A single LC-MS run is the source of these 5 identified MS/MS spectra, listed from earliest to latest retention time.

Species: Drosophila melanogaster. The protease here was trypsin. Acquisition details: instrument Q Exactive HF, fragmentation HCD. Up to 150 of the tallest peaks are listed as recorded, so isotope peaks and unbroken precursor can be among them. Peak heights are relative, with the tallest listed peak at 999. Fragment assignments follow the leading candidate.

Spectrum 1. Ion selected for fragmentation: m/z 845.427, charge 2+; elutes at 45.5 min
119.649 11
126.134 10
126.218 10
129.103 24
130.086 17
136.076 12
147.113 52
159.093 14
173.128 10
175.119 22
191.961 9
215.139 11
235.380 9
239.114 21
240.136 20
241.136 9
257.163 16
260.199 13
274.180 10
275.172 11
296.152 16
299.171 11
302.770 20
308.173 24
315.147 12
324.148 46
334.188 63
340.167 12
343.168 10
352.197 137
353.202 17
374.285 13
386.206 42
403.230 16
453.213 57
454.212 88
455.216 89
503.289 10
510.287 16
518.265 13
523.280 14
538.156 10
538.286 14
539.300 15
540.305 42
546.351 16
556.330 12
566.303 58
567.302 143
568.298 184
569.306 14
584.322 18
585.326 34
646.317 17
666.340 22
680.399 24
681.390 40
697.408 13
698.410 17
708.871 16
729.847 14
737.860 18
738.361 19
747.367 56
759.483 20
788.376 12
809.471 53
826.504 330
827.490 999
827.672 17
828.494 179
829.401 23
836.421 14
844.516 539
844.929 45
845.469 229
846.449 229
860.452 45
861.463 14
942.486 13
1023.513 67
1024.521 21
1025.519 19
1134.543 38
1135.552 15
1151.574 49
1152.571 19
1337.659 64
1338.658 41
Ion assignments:
147.113 y1 +K
275.172 y2 +Q
403.230 y3 +Q
518.265 y4 +D
646.317 y5 +Q
747.367 y6 +T
860.452 y7 +L
1023.513 y8 +Y
1151.574 y9 +Q
1337.659 y10 +W
737.860 y11 2+ +H
788.376 y12 2+ +T
215.139 b2 +IT
352.197 b3 +H
538.286 b4 +W
666.340 b5 +Q
829.401 b6 +Y
942.486 b7 +L
129.103 y1-H2O
130.086 y1-NH3
257.163 y2-H2O
386.206 y3-NH3
1134.543 y9-NH3
334.188 b3-H2O
510.287 a4
836.421 prec-NH3 2+
844.929 prec 2+
136.076 immonium Y
159.093 immonium W
353.202 b3 isotope
738.361 y11 2+ isotope
861.463 y7 isotope
1024.521 y8 isotope
1025.519 y8 2nd isotope
1135.552 y9-NH3 isotope
1152.571 y9 isotope
1338.658 y10 isotope
Peptide: ITHWQYLTQDQQK isolated at M+1 - secure
Theoretical neutral mass: 1687.8318 Da; Explained intensity: 22%

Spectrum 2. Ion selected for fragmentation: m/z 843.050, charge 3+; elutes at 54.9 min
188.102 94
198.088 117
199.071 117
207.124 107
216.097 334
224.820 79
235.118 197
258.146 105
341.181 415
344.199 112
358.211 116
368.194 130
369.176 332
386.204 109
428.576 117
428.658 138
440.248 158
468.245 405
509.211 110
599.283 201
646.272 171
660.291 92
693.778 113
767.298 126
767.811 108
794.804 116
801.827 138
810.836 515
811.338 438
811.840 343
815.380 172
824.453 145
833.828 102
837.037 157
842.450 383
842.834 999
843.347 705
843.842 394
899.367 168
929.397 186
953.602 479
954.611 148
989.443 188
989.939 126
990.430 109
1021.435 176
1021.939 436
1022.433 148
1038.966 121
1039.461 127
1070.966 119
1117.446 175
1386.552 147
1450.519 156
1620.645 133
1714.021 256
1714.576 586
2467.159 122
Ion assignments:
509.211 y4
646.272 y5 +H
929.397 y8 +GPE
1117.446 y10 +GM
899.367 y16 2+
1021.435 y18 2+ +ML
1070.966 y19 2+ +V
216.097 b2 +QS
386.204 b4 +GL
1386.552 y13-CH4SO
833.828 y15-H2O 2+
1038.966 y19-CH4SO 2+
198.088 b2-H2O
199.071 b2-NH3
368.194 b4-H2O
369.176 b4-NH3
468.245 b5-NH3
599.283 b6-NH3
188.102 a2
837.037 prec-NH3 3+
258.146 internal SGL
344.199 internal LVM
1021.939 y18 2+ isotope
1022.433 y18 2+ 2nd isotope
1039.461 y19-CH4SO 2+ isotope
Peptide: QSGLVMLLPHGM[+15.9949]EGMGPEHSSC[+57.0215]R isolated at M+1 - probable
Theoretical neutral mass: 2525.1284 Da; Explained intensity: 34%; Species: Drosophila melanogaster

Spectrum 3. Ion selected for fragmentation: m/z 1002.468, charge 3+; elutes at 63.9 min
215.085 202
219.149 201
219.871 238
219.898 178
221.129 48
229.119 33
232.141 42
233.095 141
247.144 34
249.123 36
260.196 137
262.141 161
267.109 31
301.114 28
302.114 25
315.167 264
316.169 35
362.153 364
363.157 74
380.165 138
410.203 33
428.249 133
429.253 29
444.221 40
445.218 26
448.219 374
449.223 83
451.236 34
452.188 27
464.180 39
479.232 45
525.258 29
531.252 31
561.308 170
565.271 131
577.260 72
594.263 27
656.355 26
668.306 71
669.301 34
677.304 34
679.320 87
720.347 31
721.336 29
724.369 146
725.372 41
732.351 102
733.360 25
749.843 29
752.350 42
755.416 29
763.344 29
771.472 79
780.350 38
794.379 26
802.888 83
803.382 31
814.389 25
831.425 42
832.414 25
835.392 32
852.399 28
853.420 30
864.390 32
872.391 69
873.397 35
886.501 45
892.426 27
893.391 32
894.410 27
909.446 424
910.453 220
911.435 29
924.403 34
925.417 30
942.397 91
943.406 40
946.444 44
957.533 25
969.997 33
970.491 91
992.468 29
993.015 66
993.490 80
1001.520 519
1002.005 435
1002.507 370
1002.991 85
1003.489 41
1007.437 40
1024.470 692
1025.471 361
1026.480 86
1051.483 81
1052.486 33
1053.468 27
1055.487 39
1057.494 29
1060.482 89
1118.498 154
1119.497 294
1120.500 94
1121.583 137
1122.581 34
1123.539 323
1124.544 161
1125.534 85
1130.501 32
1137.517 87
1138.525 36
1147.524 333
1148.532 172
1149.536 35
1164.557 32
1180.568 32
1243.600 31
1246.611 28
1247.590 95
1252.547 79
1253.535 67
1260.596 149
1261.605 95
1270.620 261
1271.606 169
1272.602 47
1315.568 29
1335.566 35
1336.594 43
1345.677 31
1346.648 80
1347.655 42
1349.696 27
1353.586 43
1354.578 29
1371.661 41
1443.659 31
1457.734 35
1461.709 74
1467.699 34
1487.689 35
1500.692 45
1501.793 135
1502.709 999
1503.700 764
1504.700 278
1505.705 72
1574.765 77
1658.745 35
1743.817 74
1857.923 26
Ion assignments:
260.196 y2 +IK
732.351 y6
831.425 y7 +V
946.444 y8 +D
1060.482 y9 +N
1147.524 y10 +S
1260.596 y11 +I
267.109 b2 +HE
452.188 b4 +NA
565.271 b5 +I
679.320 b6 +N
780.350 b7 +T
1137.517 b10 +EDL
1252.547 b11 +D
1353.586 b12 +T
677.304 b12 2+
872.391 b15 2+ +YNL
814.389 y7-NH3
1130.501 y10-NH3
1243.600 y11-NH3
763.344 b7-NH3
1119.497 b10-H2O
1335.566 b12-H2O
668.306 b12-H2O 2+
733.360 y6 isotope
1120.500 b10-H2O isotope
1138.525 b10 isotope
1148.532 y10 isotope
1149.536 y10 2nd isotope
1261.605 y11 isotope
1354.578 b12 isotope
Peptide: HENAINTEDLDTYNLISNDVNENDIK isolated at M+2 - secure
Theoretical neutral mass: 3002.3741 Da; Explained intensity: 16%; Species: Drosophila melanogaster

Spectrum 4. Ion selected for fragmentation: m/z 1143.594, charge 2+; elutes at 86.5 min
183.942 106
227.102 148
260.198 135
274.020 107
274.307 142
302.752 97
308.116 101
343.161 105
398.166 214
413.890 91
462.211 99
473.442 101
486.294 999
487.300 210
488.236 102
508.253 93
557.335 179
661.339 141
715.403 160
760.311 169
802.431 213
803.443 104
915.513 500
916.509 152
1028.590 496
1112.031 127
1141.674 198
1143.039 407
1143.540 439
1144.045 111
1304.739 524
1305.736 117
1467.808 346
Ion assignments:
260.198 y2 +LK
486.294 y4 +PE
557.335 y5 +A
715.403 y7 +SA
802.431 y8 +S
915.513 y9 +L
1028.590 y10 +I
1141.674 y11 +L
1304.739 y12 +Y
1467.808 y13 +Y
227.102 internal PE
343.161 internal NDL
398.166 internal PAND
487.300 y4 isotope
916.509 y9 isotope
1305.736 y12 isotope
Peptide: YGSPANDLYYLILSSAAPELK isolated at M+1 - secure
Theoretical neutral mass: 2284.1627 Da; Explained intensity: 65%

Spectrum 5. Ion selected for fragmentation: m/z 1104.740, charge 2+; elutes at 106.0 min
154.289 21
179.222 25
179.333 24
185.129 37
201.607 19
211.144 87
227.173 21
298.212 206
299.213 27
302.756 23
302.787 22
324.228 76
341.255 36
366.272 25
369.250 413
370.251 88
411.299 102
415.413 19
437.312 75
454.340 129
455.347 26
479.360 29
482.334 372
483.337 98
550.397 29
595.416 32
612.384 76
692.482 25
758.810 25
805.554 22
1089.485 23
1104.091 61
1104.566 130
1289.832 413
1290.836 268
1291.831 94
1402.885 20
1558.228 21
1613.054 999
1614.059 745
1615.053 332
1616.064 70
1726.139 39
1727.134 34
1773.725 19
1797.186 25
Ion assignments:
612.384 y6
1289.832 y12
1613.054 y15 +PLI
1726.139 y16 +I
1797.186 y17 +A
185.129 b2 +LA
298.212 b3 +L
411.299 b4 +L
482.334 b5 +A
595.416 b6 +I
805.554 b8 +PL
454.340 a5
211.144 internal IP
324.228 internal IPL
369.250 internal ALLA
437.312 internal IPLI
299.213 b3 isotope
370.251 internal ALLA isotope
455.347 a5 isotope
483.337 b5 isotope
1290.836 y12 isotope
1291.831 y12 2nd isotope
1614.059 y15 isotope
1615.053 y15 2nd isotope
1616.064 y15 3rd isotope
1727.134 y16 isotope
Peptide: LALLAIPLIPLQLILPLAVGR isolated at M+1 - probable
Theoretical neutral mass: 2206.4545 Da; Explained intensity: 89%